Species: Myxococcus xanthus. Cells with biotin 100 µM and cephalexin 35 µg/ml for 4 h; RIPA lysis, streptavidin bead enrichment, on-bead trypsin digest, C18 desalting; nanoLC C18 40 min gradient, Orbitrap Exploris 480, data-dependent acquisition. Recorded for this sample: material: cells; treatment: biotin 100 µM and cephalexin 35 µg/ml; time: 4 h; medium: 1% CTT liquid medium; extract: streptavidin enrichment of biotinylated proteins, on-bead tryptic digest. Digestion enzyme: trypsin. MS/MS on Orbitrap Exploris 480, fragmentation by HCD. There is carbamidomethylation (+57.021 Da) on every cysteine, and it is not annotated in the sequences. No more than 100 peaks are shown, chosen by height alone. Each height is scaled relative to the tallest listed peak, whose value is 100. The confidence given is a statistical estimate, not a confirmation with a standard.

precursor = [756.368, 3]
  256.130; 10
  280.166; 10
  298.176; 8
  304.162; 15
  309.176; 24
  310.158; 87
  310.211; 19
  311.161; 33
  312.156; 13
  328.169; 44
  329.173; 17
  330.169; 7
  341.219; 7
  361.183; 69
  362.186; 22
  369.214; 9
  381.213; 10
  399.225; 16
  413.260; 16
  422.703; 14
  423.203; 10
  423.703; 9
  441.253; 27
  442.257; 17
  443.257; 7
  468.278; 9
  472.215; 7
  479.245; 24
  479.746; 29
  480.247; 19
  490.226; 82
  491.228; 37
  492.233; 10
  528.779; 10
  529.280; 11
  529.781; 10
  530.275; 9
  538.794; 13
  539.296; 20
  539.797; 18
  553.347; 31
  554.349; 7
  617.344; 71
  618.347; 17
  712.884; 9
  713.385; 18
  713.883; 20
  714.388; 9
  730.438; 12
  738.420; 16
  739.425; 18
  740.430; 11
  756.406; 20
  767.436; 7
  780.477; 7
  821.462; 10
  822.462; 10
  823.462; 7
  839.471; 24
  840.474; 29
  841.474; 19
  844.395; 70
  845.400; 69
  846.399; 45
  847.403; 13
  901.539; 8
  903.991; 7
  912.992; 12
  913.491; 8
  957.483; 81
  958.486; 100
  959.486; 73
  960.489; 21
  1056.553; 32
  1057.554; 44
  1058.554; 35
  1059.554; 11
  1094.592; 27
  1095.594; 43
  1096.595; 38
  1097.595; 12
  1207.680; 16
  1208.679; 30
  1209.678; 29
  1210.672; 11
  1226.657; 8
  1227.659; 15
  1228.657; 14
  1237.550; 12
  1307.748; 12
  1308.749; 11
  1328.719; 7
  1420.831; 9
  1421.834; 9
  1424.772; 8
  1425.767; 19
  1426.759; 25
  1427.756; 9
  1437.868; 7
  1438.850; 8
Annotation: 617.34 is y5, 553.35 is y5-CH4SO, 309.18 is y5++, 618.35 is y5 M+1, 730.44 is y6, 1237.55 is b12, 780.48 is y7-CH4SO, 554.35 is y5-CH4SO M+1
Possible sequences:
* LAGNTSWSTFGDWNLPM(+15.99)VVR 0.90
PTMs: oxidation on M17; Chemical formula: C102H151N27O30S; Calculated monoisotopic mass: 2266.0841 Da